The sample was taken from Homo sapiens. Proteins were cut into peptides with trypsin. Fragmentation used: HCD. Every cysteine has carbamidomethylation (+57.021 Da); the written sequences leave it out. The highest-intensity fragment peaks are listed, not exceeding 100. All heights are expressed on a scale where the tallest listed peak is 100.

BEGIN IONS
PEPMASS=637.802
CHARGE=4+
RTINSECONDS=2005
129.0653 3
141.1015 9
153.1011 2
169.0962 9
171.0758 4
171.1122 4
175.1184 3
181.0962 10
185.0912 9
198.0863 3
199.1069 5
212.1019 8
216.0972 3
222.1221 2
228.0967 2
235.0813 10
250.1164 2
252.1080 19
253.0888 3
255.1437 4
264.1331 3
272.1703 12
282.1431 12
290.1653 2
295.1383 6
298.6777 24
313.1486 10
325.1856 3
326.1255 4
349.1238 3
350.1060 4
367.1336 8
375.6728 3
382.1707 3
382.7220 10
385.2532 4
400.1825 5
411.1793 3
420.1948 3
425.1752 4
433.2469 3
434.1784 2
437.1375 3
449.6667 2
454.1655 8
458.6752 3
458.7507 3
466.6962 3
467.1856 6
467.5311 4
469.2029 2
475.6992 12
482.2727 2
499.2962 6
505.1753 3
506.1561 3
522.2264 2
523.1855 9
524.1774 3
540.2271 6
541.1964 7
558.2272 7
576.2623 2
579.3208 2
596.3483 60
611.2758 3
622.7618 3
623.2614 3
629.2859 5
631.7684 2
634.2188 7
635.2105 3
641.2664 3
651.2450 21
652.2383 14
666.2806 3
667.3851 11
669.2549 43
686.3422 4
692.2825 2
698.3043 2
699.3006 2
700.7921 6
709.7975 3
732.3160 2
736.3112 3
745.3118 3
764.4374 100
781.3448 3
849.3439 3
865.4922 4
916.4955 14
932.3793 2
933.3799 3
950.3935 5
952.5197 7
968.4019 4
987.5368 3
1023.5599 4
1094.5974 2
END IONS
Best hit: NHDSSQPTTPSQSSAASTPAPNLPR (prob. 0.99)
Formula: C104H166N34O41; Bonds covered: 18 of 24; From protein: Multivesicular body subunit 12B (MVB12B, Q9H7P6); Observed mass: 2547.179 Da
Ions assigned:
ion	m/z
y7	764.4374
y5	596.3483
b6	669.2549
y5^2	298.6777
b6-18	651.2450
b2	252.1080
b9-18^2	475.6992
y2	272.1703
y6	667.3851
y7^2	382.7220
int PT-18	181.0962
b2-17	235.0813
int SQP	313.1486
b5-18	523.1855
int PA-28	141.1015
int PS	185.0912
int PA	169.0962
b3	367.1336
int PN	212.1019
b4	454.1655
b5	541.1964
y9	952.5197
int SQP-18	295.1383
y4	499.2962
int SSQP	400.1825
b9-18	950.3935
int PT	199.1069
b9	968.4019
y3	385.2532
int PT-28	171.1122
b6-18^2	326.1255
y8	865.4922
y10	1023.5599
b3-17	350.1060
b8-18^2	425.1752
y2-17	255.1437
int SQ	216.0972
int PNL	325.1856
b4-17	437.1375
b8-18	849.3439
b3-18	349.1238
int SQ-18	198.0863
y8^2	433.2469
y1	175.1184
y5-17	579.3208
b8^2	434.1784
b12-18^2	631.7684
y11	1094.5974
y4-17	482.2727
y5-17^2	290.1653